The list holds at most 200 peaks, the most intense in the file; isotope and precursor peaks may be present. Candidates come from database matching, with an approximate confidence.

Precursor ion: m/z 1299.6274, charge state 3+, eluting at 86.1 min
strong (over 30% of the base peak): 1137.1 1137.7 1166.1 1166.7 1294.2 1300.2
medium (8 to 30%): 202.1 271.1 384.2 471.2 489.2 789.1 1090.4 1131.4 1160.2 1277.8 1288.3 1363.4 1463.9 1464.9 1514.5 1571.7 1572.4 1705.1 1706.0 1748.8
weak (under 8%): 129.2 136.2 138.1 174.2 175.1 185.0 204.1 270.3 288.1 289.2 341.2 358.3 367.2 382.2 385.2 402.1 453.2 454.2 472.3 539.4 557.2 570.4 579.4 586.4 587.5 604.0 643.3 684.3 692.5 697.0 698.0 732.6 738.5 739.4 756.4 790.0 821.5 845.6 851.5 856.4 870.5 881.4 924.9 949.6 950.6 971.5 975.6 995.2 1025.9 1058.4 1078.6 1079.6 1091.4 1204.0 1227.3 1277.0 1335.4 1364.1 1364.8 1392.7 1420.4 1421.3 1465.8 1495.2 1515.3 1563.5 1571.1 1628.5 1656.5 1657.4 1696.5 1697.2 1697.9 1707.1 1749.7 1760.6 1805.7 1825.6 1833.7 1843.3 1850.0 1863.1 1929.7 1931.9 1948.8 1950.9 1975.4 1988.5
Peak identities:
y1 +R: 175.1
y5: 692.5
y6 +E: 821.5
y8 +EQ: 1078.6
y9^2 +K: 604.0
y11 +SV: 1392.7
y12^2 +A: 732.6
y13^2 +L: 789.1
y14^2 +I: 845.6
y19^2: 1090.4
y25^2: 1363.4
y26^2 +N: 1420.4
y28^2 +TS: 1514.5
y29^2 +N: 1571.7
y31^2 +GL: 1656.5
y32^2 +P: 1705.1
y32^3: 1137.1
y33^2 +S: 1748.8
y33^3: 1166.1
b2 +NS: 202.1
b3 +S: 289.2
b4 +L: 402.1
b5 +S: 489.2
b8 +PGL: 756.4
b9 +N: 870.5
b10 +T: 971.5
b3-H2O: 271.1
b4-H2O: 384.2
b5-H2O: 471.2
b8-H2O: 738.5
y27^2 or y12: 1463.9
b5-H2O M+1: 472.3
Assignment: NSSLSPGLNTSNGDGSETETTSAILASVKEQELQFER
Probability: 99%
PTMs: none
Molecular formula: C161H262N46O66
Precursor mass error: +1.1 ppm
Share of listed intensity explained: 41%
Cleavages seen: 20 of 36
Source protein: Catenin delta-2 (Ctnnd2, O35927)
Protein positions: 28-64
Taxon: Mus musculus
Measured neutral mass: 3895.860 Da
Stretches of unproven order: N1-S2, G7-L8, G13-T18, E19-A23, S27-V28, E30-Q31, L33-E36

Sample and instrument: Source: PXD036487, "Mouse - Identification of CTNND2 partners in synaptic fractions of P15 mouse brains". Taxonomy: Mus musculus. The sample: strain: Swiss; material: brain synaptic membrane fraction; time: postnatal day 15. Protease used: trypsin. Acquisition details: instrument Orbitrap Fusion, fragmentation HCD. Fragments were measured at unit resolution, so match them within 0.5 m/z.